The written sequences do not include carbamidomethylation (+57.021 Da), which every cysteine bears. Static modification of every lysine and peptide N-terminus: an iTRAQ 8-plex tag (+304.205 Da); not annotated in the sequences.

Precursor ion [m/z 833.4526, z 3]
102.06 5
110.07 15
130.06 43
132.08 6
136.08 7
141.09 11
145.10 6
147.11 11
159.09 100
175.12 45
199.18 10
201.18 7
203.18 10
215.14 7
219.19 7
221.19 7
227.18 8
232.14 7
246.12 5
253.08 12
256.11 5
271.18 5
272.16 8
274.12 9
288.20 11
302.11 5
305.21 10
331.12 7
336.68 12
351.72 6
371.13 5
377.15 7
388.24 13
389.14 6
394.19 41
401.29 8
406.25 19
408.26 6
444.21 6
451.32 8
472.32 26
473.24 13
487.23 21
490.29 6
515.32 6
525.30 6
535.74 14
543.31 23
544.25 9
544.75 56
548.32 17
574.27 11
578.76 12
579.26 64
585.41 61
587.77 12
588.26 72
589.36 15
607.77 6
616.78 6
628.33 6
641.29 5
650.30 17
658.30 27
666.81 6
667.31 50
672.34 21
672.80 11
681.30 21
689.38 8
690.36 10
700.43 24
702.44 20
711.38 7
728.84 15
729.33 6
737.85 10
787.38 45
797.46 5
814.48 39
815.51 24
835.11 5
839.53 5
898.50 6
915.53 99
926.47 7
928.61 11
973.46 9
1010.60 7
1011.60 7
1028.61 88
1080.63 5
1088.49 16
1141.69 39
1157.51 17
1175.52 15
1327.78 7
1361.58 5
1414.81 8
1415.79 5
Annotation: y1 at 175.12, y2 at 288.20, y4 at 548.32, y5 at 711.38, y7 at 926.47, y12++ at 729.33, b2 at 490.29, b3 at 589.36, b4 at 702.44, b6 at 928.61, y2-NH3 at 271.18, imm. E at 102.06, imm. Y at 136.08
Peptide call: NAVILLITDGEENTYPYIR - 90%
Chemical formula: C106[13C]7H180N27[15N]O35 | Precursor error: -0.5 ppm | Matched intensity: 9% | Bonds covered: 10 of 18 | Protein: VWFA domain-containing protein (C7M84_015310, A0A423SR26) | Protein's organism: Penaeus vannamei | Neutral mass: 2497.336 Da

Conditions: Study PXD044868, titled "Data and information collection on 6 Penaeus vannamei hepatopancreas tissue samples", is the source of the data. This sample is of Penaeus vannamei origin. Conditions of this sample: material: hepatopancreas; treatment: white spot syndrome virus infection; time: 12 h post infection. Digested with trypsin. Spectra from Q Exactive HF.